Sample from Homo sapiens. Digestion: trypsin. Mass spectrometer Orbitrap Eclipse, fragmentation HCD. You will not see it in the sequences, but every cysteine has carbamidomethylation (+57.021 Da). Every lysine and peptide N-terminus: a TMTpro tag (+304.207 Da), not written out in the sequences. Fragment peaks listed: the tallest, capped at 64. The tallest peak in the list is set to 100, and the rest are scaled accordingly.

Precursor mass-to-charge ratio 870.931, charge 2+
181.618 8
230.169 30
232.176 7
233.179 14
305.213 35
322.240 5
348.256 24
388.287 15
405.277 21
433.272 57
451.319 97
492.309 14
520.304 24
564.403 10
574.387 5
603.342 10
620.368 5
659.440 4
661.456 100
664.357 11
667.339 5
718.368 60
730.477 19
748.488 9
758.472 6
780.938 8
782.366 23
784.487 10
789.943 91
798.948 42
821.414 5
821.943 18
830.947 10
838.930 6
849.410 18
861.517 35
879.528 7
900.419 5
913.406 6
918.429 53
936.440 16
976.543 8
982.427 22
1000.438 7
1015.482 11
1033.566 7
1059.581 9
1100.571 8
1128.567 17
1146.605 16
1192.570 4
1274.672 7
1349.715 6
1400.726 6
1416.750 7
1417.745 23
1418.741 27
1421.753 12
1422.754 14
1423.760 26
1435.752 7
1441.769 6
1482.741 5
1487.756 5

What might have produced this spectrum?
QSM(ox)DMS(ph)PIK
Match confidence: firm, 99%

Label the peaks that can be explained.
y(3): 661.456
y(1): 451.319
b(4)-CH4SO: 718.368
b(1): 433.272
y(5)-H3PO4: 861.517
tag ion: 305.213
b(2): 520.304
b(4): 782.366
b(6)-H3PO4: 982.427
a(1): 405.277
y(4)-H3PO4: 730.477
b(5)-CH4SO: 849.410
prec-H3PO4++: 821.943
a(2): 492.309
y(2): 564.403
b(3)-CH4SO: 603.342
y(6)-H3PO4: 976.543
b(5): 913.406
prec-CH4SO++: 838.930
b(3): 667.339
b(8)-H3PO4: 1192.570